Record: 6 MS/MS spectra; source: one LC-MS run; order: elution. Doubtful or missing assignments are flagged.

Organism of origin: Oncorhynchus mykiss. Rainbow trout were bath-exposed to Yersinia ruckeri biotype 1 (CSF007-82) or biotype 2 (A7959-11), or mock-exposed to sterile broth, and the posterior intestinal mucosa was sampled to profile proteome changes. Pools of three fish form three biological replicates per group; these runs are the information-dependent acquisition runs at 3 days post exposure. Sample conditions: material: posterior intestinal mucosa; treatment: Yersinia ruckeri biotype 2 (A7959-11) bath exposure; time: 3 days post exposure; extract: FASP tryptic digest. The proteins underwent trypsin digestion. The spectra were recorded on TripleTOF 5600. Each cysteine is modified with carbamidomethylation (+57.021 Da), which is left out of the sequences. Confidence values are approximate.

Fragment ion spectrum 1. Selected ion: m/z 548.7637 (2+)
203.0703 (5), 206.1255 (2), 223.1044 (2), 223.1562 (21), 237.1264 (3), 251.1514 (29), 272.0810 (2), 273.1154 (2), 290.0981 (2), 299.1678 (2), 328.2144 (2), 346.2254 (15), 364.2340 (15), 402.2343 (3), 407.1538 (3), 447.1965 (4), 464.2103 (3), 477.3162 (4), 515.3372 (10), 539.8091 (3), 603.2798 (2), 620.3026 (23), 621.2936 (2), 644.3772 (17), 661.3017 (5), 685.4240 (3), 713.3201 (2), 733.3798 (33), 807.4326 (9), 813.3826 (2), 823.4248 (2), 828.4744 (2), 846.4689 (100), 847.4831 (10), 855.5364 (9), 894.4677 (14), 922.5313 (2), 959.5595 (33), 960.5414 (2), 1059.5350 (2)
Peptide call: SDSYELQVR [0.90]
Explained intensity: 14% | Backbone bonds with an ion: 4 of 8 | Residues whose order the peaks leave open: S1-D2, L6-R9
Peak assignments:
203.0703,b2
290.0981,b3
515.3372,y4
644.3772,y5
807.4326,y6
894.4677,y7

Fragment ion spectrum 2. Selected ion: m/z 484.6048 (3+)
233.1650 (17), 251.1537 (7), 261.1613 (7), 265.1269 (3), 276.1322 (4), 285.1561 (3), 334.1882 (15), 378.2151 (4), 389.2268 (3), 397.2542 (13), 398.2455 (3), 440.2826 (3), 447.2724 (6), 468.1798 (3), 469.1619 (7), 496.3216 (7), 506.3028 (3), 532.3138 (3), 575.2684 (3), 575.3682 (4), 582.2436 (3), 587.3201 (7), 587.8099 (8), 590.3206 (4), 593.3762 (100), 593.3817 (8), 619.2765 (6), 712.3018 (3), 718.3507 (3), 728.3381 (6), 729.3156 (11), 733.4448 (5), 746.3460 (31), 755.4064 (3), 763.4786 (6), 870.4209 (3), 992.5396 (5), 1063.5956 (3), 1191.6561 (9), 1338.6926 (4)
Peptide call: LFQADNGLPVHIK [0.95]; or LFQADNGIPVHLK [0.05]
Explained intensity: 76% | Backbone bonds with an ion: 9 of 12 | Residues whose order the peaks leave open: D5-N6, H11-K13
Peak assignments for the leading candidate:
233.1650,a2
261.1613,b2
276.1322,internal-FQ
285.1561,internal-NGL
334.1882,internal-PVH
397.2542,y3
447.2724,internal-LPVH
496.3216,y4
587.3201,y11-H2O²⁺
587.8099,b11-H2O²⁺
593.3762,y5
718.3507,a7
728.3381,b7-H2O
729.3156,b7-NH3
746.3460,b7
763.4786,y7
992.5396,y9
1063.5956,y10
1191.6561,y11
1338.6926,y12

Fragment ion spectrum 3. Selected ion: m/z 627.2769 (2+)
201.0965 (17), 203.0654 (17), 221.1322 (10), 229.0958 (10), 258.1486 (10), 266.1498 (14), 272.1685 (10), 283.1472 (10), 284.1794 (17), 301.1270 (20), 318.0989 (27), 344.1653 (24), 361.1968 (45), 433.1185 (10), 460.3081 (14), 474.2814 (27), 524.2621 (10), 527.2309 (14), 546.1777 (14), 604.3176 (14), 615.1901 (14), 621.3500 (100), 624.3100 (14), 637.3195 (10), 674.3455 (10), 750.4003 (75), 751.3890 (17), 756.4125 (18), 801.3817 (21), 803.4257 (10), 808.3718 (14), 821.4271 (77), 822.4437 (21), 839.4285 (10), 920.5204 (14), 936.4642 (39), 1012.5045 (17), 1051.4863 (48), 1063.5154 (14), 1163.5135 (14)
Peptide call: DSDDAEFLWR [0.99]
Explained intensity: 59% | Backbone bonds with an ion: 7 of 9 | Protein: Regulator of microtubule dynamics protein 1 (rmdn1, A0A8C7S7E7) | Residues whose order the peaks leave open: D1-S2, W9-R10
Peak assignments:
203.0654,b2
318.0989,b3
344.1653,y2-NH3
361.1968,y2
433.1185,b4
474.2814,y3
604.3176,y4-NH3
615.1901,b6-H2O
621.3500,y4
750.4003,y5
803.4257,y6-H2O
821.4271,y6
936.4642,y7
1051.4863,y8

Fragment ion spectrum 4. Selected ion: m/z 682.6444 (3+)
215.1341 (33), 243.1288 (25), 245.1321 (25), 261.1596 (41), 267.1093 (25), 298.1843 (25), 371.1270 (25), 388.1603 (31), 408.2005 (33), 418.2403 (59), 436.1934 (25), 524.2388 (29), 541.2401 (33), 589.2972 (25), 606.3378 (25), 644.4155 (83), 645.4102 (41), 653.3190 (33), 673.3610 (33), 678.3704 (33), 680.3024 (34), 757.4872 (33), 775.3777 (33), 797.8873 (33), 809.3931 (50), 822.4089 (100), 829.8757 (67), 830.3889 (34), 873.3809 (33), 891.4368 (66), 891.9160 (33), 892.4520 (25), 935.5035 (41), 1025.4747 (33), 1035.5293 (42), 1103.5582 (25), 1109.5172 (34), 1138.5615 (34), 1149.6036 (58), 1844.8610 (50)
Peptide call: NSWGLEWGDKGYIM[Oxidation]MSR [0.55]; or NSWGLEWGDKGYIMM[Oxidation]SR [0.35]
Protein: Cathepsin L.1 (A0A8C7P5L9)
Peak assignments for the leading candidate:
371.1270,b3-NH3
388.1603,b3
541.2401,b5-NH3
653.3190,y5
680.3024,y11²⁺
797.8873,y14-CH4SO²⁺
809.3931,y7-CH4SO
829.8757,y14²⁺
873.3809,b7
1844.8610,y15

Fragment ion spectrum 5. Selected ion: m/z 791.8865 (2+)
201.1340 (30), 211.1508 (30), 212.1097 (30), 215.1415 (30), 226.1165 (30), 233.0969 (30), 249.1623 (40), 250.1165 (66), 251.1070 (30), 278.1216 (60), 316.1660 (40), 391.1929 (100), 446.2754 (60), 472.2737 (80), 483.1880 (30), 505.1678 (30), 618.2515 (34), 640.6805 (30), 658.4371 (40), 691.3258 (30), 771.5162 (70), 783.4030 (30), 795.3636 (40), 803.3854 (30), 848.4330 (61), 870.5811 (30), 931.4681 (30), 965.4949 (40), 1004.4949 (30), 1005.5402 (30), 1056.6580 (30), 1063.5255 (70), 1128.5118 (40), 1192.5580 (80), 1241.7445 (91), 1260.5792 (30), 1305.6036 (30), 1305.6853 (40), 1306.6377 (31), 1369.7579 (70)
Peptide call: NYLENTCIEWLK [0.90]
Explained intensity: 28% | Backbone bonds with an ion: 4 of 11 | Residues whose order the peaks leave open: N1-L3, N5-T6, C7-E9, W10-K12
Peak assignments:
250.1165,a2
391.1929,b3
446.2754,y3
505.1678,internal-ENTC
848.4330,y6
931.4681,y7-H2O
1063.5255,y8
1192.5580,y9

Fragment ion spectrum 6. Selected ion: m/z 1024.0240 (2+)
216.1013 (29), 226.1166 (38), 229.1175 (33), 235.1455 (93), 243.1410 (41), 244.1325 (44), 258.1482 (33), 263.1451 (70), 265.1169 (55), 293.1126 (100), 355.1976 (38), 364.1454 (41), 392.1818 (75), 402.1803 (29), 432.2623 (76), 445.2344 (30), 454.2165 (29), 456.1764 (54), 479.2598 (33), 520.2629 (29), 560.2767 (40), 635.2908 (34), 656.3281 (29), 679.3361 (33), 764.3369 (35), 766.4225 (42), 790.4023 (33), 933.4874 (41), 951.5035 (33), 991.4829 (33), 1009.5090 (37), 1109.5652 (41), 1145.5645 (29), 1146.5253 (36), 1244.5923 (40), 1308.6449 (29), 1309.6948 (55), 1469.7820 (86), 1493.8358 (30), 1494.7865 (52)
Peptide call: VYEYALSLVEDGYIWVK [0.60]
Peak assignments:
235.1455,a2
392.1818,b3
432.2623,y3
991.4829,y8-H2O
1009.5090,y8